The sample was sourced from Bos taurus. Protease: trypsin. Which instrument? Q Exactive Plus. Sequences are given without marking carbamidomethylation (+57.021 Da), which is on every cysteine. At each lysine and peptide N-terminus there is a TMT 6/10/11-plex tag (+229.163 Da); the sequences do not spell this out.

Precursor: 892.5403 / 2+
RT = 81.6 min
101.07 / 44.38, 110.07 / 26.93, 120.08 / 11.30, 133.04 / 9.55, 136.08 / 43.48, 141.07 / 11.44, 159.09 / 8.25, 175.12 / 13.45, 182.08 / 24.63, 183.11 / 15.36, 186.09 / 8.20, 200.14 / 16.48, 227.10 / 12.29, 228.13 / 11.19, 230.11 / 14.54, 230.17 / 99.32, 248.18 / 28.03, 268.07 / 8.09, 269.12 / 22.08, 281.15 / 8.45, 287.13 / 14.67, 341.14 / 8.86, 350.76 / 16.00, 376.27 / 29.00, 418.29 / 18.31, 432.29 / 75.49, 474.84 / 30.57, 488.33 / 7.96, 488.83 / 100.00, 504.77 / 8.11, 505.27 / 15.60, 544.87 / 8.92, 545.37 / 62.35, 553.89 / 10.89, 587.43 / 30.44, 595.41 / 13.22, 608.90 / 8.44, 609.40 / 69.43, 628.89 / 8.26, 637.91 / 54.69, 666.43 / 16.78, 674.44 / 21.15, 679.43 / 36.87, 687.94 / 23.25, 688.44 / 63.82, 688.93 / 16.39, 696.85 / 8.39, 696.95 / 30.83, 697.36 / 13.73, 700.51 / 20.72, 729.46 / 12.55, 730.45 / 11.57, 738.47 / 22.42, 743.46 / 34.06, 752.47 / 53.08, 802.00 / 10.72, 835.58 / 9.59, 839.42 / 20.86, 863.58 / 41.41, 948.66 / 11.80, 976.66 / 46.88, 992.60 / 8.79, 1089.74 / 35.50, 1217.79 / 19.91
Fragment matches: 101.07 [imm Q], 136.08 [imm Y], 182.08 [y1], 186.09 [internal QG], 200.14 [internal QV-CO], 228.13 [internal QV], 230.11 [internal TQ], 230.17 [whole tag], 269.12 [internal QGT-H2O], 281.15 [y2], 287.13 [internal QGT], 545.37 [b5++], 587.43 [b1], 609.40 [b6++], 637.91 [b7++], 679.43 [b8-H2O++], 688.44 [b8++], 700.51 [b2], 743.46 [b9-H2O++], 752.47 [b9++], 802.00 [b10++], 835.58 [a3], 863.58 [b3], 948.66 [a4], 976.66 [b4], 1089.74 [b5], 1217.79 [b6]
Best hit: KLYLIQGTQVY (prob. 99%)
Molecular formula: C79[13C]8H140N16[15N]2O21; Precursor mass error: +0.6 ppm; Bond coverage: 10 of 10; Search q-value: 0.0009; Protein's organism: Bos taurus; Stretches of unproven order: none